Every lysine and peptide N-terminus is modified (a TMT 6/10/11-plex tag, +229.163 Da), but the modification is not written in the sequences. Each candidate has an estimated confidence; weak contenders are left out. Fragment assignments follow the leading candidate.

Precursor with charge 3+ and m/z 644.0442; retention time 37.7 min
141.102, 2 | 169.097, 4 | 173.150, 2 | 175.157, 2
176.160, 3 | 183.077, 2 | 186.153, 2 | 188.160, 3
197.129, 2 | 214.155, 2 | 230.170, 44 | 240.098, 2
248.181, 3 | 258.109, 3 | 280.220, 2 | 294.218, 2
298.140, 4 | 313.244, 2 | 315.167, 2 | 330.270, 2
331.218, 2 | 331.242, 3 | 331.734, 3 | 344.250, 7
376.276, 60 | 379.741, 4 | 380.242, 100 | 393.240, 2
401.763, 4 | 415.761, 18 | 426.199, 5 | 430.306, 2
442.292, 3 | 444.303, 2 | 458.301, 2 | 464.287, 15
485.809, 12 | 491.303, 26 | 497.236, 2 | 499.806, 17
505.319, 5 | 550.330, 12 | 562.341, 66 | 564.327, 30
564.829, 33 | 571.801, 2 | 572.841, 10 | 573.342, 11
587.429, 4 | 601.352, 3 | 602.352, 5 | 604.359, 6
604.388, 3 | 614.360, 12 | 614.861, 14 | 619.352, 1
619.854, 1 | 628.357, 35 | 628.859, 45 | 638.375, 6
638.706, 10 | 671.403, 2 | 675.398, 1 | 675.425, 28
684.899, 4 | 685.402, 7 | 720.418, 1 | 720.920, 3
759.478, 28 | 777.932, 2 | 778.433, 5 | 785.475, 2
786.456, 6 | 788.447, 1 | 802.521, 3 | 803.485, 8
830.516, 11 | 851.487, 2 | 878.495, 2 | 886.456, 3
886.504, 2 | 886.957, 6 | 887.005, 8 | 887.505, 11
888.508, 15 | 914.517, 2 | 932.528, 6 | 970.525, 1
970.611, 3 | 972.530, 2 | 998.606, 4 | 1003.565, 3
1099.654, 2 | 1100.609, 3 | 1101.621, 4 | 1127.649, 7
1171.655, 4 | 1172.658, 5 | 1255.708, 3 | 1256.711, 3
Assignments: y(1) at 376.276; y(2) at 491.303; y(3) at 562.341; y(4) at 675.425; y(5) at 803.485; y(6) at 932.528; y(7) at 1003.565; y(8) at 1100.609; y(9) at 1171.655; b(1) at 587.429; b(1)^2 at 294.218; b(3) at 759.478; b(3)^2 at 380.242; b(4) at 830.516; b(4)^2 at 415.761; b(5)^2 at 464.287; b(6) at 998.606; b(6)^2 at 499.806; b(7) at 1127.649; b(7)^2 at 564.327; b(8) at 1255.708; b(8)^2 at 628.357; b(9)^2 at 684.899; b(10)^2 at 720.418; b(11)^2 at 777.932; y(5)-H2O at 785.475; y(5)-NH3 at 786.456; y(5)-H2O^2 at 393.240; y(6)-H2O at 914.517; b(8)-H2O^2 at 619.352; a(4) at 802.521; a(6) at 970.611; a(7) at 1099.654; precursor-NH3^3 at 638.375; internal AP-CO at 141.102; internal AP at 169.097; internal EQ-H2O at 240.098; internal EQ at 258.109; internal PAE at 298.140; internal PAEQ at 426.199; cleaved tag at 230.170; b(7)^2+i at 564.829; b(8)-H2O^2+i at 619.854; b(8)^2+i at 628.859; precursor-NH3^3+i at 638.706; y(9)+i at 1172.658; b(8)+i at 1256.711
Peptide matches:
1. KGDAPAEQIADK: 0.99
Mods: only the fixed ones; Elemental formula: C76[13C]12H147N18[15N]3O26; Theoretical neutral mass: 1929.1140 Da; Mass error: -1.7 ppm; Intensity explained: 74%; Backbone bonds with an ion: 10 of 11; Protein match: GTPase-GDP dissociation stimulator vimar (vimar, A1Z6S7); Protein's organism: Drosophila melanogaster; Precursor neutral mass: 1929.111 Da; Stretches of unproven order: G2-D3

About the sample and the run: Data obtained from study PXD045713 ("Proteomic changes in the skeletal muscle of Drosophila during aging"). Sample from Drosophila melanogaster. Sample conditions: run type: fraction series; strain: w1118; material: thorax (skeletal muscle), male; mixed conditions: age 1 week and 8 weeks; fraction: 12. Proteins were subjected to digestion with trypsin. Acquisition details: instrument Orbitrap Fusion, fragmentation HCD.